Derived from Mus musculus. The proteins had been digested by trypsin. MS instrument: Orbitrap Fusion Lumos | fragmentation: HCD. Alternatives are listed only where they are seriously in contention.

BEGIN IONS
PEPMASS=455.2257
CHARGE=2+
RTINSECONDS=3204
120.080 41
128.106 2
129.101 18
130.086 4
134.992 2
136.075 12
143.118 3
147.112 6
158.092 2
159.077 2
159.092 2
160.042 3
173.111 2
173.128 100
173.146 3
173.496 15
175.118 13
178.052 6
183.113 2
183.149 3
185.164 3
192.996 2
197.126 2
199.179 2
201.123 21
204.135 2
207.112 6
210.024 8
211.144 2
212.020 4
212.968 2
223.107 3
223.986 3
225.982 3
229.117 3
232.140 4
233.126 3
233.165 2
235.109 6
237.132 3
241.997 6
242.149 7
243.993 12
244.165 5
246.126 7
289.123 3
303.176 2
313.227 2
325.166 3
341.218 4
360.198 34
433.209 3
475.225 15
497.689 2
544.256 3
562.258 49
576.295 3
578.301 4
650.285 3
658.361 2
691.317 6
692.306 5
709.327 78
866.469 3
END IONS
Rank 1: SLFSDQGR (prob. 99%)
Theoretical neutral mass: 908.4352 Da; Mass error: +1.8 ppm; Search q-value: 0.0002; Source protein: Histamine N-methyltransferase (Hnmt, Q91VF2); Position in protein: 7-14; Species: Mus musculus; Observed mass: 908.437 Da; Residues whose order the peaks leave open: S1-L2
Matched peaks: 173.128 a2; 709.327 y6; 562.258 y5; 120.080 immonium F; 360.198 y3; 201.123 b2; 475.225 y4; 175.118 y1; 207.112 int. FS-28; 235.109 int. FS; 691.317 y6-18; 232.140 y2; 158.092 y1-17; 183.113 b2-18